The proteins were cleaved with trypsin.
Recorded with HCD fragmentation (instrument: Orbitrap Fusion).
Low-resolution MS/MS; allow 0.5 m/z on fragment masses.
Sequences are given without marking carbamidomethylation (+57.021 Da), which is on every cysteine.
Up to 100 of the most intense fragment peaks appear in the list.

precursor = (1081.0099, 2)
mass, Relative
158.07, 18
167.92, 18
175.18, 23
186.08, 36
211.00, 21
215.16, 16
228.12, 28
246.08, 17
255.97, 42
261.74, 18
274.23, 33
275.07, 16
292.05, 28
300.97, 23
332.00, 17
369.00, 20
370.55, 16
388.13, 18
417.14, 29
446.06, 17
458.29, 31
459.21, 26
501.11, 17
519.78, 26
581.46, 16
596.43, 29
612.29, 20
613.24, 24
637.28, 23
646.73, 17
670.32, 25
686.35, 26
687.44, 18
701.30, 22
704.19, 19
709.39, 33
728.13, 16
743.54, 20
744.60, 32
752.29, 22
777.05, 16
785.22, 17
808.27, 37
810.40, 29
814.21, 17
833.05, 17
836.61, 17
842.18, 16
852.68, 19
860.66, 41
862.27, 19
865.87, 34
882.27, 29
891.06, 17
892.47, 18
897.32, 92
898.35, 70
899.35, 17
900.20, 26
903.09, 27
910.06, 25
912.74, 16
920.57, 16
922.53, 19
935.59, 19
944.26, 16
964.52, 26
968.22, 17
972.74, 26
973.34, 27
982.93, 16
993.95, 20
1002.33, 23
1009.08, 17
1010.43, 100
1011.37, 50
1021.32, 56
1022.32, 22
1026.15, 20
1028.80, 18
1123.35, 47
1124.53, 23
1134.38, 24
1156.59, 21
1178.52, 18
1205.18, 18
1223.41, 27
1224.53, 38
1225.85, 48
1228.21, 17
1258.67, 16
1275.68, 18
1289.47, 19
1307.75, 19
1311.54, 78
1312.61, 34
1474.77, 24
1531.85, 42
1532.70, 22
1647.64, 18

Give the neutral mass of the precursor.
Evaluating 2 × (m/z − 1.00728) gives 2160.005 Da.

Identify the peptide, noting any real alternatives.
{"NASDQNGYSTLISTEEYIR": "99%"}

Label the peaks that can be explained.
158.07 [a2 or y1-NH3], 167.92 [b2-H2O], 175.18 [y1], 186.08 [b2], 255.97 [b3-NH3], 388.13 [b4], 612.29 [b6-H2O], 613.24 [b6-NH3], 670.32 [b7-NH3], 709.39 [y5], 810.40 [y6], 897.32 [y7], 1010.43 [y8], 1011.37 [y8 isotope], 1021.32 [b10-NH3], 1022.32 [b10-NH3 isotope], 1123.35 [y9], 1124.53 [y9 isotope], 1134.38 [b11-NH3], 1224.53 [y10], 1311.54 [y11], 1312.61 [y11 isotope], 1474.77 [y12], 1531.85 [y13], 1532.70 [y13 isotope]

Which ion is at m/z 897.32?
You are looking at y7 at m/z 897.32, which corresponds to the last 7 residues (STEEYIR), charge 1+.